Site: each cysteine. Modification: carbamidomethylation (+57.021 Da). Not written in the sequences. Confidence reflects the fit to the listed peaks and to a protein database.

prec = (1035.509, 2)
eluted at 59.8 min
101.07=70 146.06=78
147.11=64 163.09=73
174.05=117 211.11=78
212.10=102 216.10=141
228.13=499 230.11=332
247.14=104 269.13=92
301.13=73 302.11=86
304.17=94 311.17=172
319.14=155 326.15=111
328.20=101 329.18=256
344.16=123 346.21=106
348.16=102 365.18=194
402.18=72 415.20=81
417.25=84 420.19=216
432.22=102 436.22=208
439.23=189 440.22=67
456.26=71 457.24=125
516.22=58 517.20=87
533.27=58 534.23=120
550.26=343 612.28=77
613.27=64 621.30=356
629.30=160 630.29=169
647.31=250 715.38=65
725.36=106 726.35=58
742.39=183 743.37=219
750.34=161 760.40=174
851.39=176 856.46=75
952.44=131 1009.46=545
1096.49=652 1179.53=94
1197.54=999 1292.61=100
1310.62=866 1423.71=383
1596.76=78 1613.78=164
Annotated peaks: none made
Proposed sequence: unidentified
Observed mass: 2069.003 Da

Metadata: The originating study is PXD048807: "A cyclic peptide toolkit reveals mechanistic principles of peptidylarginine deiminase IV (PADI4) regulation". Species of origin: Mus musculus. Recorded for this sample: strain: E14 mouse embryonic stem cells; material: cell lysate; genotype: stable expression of human PADI4; extract: cyclic peptide pull-down. The sample was digested using trypsin. MS2 spectra: HCD, acquired on Q Exactive.